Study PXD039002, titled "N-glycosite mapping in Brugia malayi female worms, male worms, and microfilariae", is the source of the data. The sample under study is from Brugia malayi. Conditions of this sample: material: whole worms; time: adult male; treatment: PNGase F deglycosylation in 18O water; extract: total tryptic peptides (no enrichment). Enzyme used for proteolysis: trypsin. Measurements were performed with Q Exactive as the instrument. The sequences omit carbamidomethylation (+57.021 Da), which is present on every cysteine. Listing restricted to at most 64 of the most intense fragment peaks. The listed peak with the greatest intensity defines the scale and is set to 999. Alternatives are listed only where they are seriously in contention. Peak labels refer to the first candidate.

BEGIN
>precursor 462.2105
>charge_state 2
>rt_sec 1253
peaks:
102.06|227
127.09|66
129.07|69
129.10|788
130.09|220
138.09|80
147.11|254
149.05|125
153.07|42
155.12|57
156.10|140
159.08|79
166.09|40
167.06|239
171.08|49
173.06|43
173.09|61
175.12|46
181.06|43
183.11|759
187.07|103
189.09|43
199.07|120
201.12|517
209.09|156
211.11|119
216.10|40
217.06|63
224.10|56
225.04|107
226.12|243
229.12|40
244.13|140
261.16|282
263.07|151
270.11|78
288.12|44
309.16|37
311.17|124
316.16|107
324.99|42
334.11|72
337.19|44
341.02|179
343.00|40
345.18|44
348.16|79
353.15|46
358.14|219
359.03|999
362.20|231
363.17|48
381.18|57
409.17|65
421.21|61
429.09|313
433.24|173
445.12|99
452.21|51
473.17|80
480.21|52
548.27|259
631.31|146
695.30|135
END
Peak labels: y1 (147.11), y2 (261.16), y3 (362.20), y4 (433.24), y5 (548.27), y6 (695.30), y6++ (348.16), b2 (229.12), y1-H2O (129.10), y1-NH3 (130.09), y2-NH3 (244.13), y3-NH3 (345.18), y6-CH4SO (631.31), y6-CH4SO++ (316.16), b2-H2O (211.11), b3-H2O (358.14), b4-H2O (473.17), a1 (102.06), a2 (201.12), internal DAT-H2O (270.11), internal DAT (288.12), internal M[Oxidation]DA (334.11)
Best match: EVM[Oxidation]DATNK, 99%
Modifications: oxidation on M3
Chemical formula: C36H62N10O16S
Precursor error: -0.2 ppm
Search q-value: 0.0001
Observed mass: 922.406 Da
Order not shown by the fragments: E1-V2